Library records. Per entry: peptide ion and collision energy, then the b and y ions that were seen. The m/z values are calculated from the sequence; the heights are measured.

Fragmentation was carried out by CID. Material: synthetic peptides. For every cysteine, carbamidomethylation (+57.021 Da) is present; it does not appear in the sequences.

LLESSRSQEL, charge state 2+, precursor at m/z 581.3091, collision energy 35
227.1754|39 = b2
261.1445|8 = y2
356.2180|14 = b3
389.2031|2 = y3
443.2500|8 = b4
451.2405|13 = b8²⁺
468.2251|24 = y8²⁺
476.2351|8 = y4
515.7618|100 = b9²⁺
524.7671|17 = y9²⁺
530.2820|4 = b5
632.3362|11 = y5
686.3832|21 = b6
719.3682|17 = y6
773.4152|9 = b7
806.4003|52 = y7
901.4738|40 = b8
935.4429|95 = y8
1030.5164|8 = b9
1048.5270|4 = y9

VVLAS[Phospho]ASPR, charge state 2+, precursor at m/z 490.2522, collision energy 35
175.1190|11 = y1
199.1441|39 = b2
215.6241|2 = y4²⁺
272.1717|21 = y2
312.2282|16 = b3
334.6418|2 = y6²⁺
359.2037|21 = y3
383.2653|11 = b4
391.1838|100 = y7²⁺
430.2408|8 = y4
440.7180|20 = y8²⁺
550.2637|3 = b5
597.2392|19 = y5
621.3008|3 = b6
668.2763|32 = y6
708.3328|4 = b7
781.3604|82 = y7
805.3856|9 = b8
880.4288|2 = y8

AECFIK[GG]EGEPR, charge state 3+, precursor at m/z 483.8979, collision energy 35
175.1190|2 = y1
201.0870|11 = b2
272.1717|22 = y2
361.1176|9 = b3
401.2143|5 = y3
415.2118|61 = y6²⁺
432.2076|8 = b6²⁺
458.2358|38 = y4
471.7538|21 = y7²⁺
496.7289|3 = b7²⁺
508.1860|10 = b4
525.2397|2 = b8²⁺
545.2880|20 = y8²⁺
587.2784|34 = y5
589.7610|5 = b9²⁺
621.2701|23 = b5
625.3033|100 = y9²⁺
638.2874|2 = b10²⁺
689.8246|5 = y10²⁺
829.4163|1 = y6
863.4080|1 = b6

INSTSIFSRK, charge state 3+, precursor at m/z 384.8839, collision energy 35
228.1343|10 = b2
269.1608|3 = y4²⁺
369.2189|4 = y6²⁺
419.7427|3 = y7²⁺
463.2587|53 = y8²⁺
503.2460|3 = b5
503.7694|2 = b9²⁺
520.2802|100 = y9²⁺
537.3143|3 = y4

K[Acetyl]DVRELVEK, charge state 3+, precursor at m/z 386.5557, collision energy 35
143.5735|2 = b2²⁺
147.1128|8 = y1
271.1583|6 = b4²⁺
276.1554|3 = y2
286.1397|21 = b2
335.6796|8 = b5²⁺
375.2238|16 = y3
392.2216|9 = b6²⁺
436.7636|100 = y7²⁺
441.7558|7 = b7²⁺
488.3079|3 = y4
494.2771|47 = y8²⁺
506.2771|6 = b8²⁺
541.3093|1 = b4
617.3505|2 = y5
670.3519|5 = b5
783.4359|10 = b6
882.5043|6 = b7

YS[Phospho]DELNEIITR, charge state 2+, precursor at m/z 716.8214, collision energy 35
276.1666|31 = y2
316.1923|2 = y5²⁺
331.0690|10 = b2
373.2138|5 = y6²⁺
389.2507|54 = y3
429.7558|2 = y7²⁺
446.0959|5 = b3
494.2771|3 = y8²⁺
502.3347|50 = y4
551.7906|11 = y9²⁺
575.1385|15 = b4
631.3774|59 = y5
635.2897|13 = y10²⁺
688.2225|100 = b5
745.4203|50 = y6
802.2655|8 = b6
858.5043|34 = y7
931.3081|10 = b7
987.5469|14 = y8
1044.3921|4 = b8
1102.5739|12 = y9
1157.4762|7 = b9
1258.5239|4 = b10
1269.5723|6 = y10